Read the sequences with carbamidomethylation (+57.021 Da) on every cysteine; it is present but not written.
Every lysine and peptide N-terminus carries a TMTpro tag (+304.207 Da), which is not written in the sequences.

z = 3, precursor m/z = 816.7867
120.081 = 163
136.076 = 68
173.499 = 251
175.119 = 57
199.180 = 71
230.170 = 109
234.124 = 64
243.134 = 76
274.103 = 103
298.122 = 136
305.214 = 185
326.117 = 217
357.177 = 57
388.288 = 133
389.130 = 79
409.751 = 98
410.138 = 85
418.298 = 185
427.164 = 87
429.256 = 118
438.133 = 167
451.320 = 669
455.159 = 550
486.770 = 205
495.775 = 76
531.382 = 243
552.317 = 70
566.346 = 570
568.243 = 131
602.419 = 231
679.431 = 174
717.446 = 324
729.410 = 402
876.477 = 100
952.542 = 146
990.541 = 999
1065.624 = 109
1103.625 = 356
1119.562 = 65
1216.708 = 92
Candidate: LLADTGDLILENFYDK
Estimated confidence: 0.99
Mods: only the fixed ones
Calculated mass: 2447.3445 Da
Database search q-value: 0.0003
Source protein: Calmegin (Clgn, D3ZFS2)
Position in protein: 158-173
Organism: Rattus norvegicus
Measured neutral mass: 2447.338 Da
Residues the ladder does not order: T5-D7, E11-N12
Peak identities: b7 (990.541), y1 (451.320), y2 (566.346), y3 (729.410), b8 (1103.625), b4 (717.446), b2 (531.382), b3 (602.419), b1 (418.298), whole tag (305.214), F immonium (120.081), int. DTG (274.103), y4 (876.477), b9 (1216.708), int. DTGD (389.130), int. LE (243.134), Y immonium (136.076), y6 (1119.562), int. LEN (357.177)

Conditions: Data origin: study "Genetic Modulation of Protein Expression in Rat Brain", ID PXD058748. Sampled organism(s): Rattus norvegicus. Experimental condition: material: whole brain. The digesting enzyme was trypsin. The measurements used Orbitrap Fusion as the mass spectrometer and HCD for fragmentation.